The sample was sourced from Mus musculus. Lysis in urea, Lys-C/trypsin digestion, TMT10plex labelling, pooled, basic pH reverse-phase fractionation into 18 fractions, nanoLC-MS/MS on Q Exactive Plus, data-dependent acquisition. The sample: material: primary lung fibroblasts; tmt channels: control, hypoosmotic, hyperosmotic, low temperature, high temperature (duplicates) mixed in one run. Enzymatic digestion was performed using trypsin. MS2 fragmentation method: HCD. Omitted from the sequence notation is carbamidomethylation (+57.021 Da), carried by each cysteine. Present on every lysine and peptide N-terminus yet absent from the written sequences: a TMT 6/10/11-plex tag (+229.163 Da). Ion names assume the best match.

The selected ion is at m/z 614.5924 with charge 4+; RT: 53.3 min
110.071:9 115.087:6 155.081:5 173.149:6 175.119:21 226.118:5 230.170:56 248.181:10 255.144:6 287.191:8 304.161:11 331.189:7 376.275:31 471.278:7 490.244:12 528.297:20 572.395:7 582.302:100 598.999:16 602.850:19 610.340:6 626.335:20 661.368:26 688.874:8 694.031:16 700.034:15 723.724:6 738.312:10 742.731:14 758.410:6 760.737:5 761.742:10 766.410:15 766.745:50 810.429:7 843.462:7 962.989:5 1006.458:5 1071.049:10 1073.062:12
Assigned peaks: 230.17 = tag ion, 287.19 = b1, 331.19 = y4²⁺, 376.28 = y1, 471.28 = b3, 528.30 = b4, 599.00 = b14³⁺, 602.85 = y7²⁺, 610.34 = precursor-NH3⁴⁺, 626.34 = b11²⁺, 661.37 = y4, 688.87 = y9²⁺, 694.03 = b17³⁺, 723.72 = y17³⁺, 758.41 = y10-NH3²⁺, 810.43 = b7, 843.46 = y12-NH3²⁺
Proposed sequence: GPSGPQGIRGDKGEP[Oxidation]GDK
Estimated confidence: 40%
Precursor neutral mass: 2454.340 Da